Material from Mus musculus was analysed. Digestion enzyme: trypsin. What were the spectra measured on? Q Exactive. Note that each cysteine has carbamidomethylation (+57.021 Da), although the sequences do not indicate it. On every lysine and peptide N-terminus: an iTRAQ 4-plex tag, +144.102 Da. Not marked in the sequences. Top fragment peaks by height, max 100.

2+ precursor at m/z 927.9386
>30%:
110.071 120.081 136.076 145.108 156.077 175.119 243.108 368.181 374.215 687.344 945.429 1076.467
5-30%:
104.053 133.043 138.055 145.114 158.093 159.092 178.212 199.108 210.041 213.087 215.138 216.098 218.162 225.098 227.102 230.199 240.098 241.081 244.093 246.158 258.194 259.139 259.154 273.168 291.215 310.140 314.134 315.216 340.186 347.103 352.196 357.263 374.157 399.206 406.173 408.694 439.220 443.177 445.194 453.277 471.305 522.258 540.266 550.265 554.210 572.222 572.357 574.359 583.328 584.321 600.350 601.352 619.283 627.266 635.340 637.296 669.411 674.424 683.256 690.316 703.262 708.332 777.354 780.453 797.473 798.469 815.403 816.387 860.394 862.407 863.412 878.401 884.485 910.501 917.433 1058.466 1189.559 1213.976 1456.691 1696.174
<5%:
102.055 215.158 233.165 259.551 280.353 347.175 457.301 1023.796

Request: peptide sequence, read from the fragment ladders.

Precursor (2+) at m/z 927.9386: neutral mass 1853.863 Da.

y-ion ladder, read starting at the C-terminus, from H2O plus a proton (19.018):
y1 156.077: +137.059 = H
y2 243.108: +87.031 = S
y3 406.173: +163.065 = Y
Gap between the last y ion and the whole peptide (MH+): 1448.70 = residues not identified by this step

b series, read from the N-terminus, starting from a proton (1.007):
b1 246.158: +245.151 = T with the terminal +144.10
b2 374.215: +128.057 = Q
b 687.344: +313.129 = residues not identified by this step
b 816.387: +129.043 = E
b 945.429: +129.042 = E
b 1076.467: +131.038 = M
b 1189.559: +113.092 = L/I

Between the cleavages of b 1189.559 and y 406.173, by the precursor mass: 260.15 = a gap consistent with F + L/I

Result: TQ[gap 313.129]EEML[gap 260.15]YSH, incomplete where a mass is shown. I and L are not distinguished.

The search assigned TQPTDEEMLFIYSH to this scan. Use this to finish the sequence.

313.129: PTD, 313.127 by calculation
260.15: FI, 260.152 by calculation
The peptide's calculated mass is 1853.863 Da.

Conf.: 99%
Interpreted peaks:
m/z 102.055: immonium E
m/z 104.053: immonium M
m/z 110.071: immonium H
m/z 120.081: immonium F
m/z 136.076: immonium Y
m/z 145.108: cleaved tag
m/z 156.077: y1
m/z 199.108: int(PT)
m/z 218.162: a1
m/z 225.098: y2-H2O
m/z 243.108: y2
m/z 246.158: b1
m/z 314.134: int(PTD)
m/z 374.215: b2
m/z 406.173: y3
m/z 443.177: int(PTDE)
m/z 572.222: int(PTDEE)
m/z 687.344: b5
m/z 703.262: int(PTDEEM)
m/z 816.387: b6
m/z 917.433: a7
m/z 945.429: b7
m/z 1058.466: b8-H2O
m/z 1076.467: b8
m/z 1189.559: b9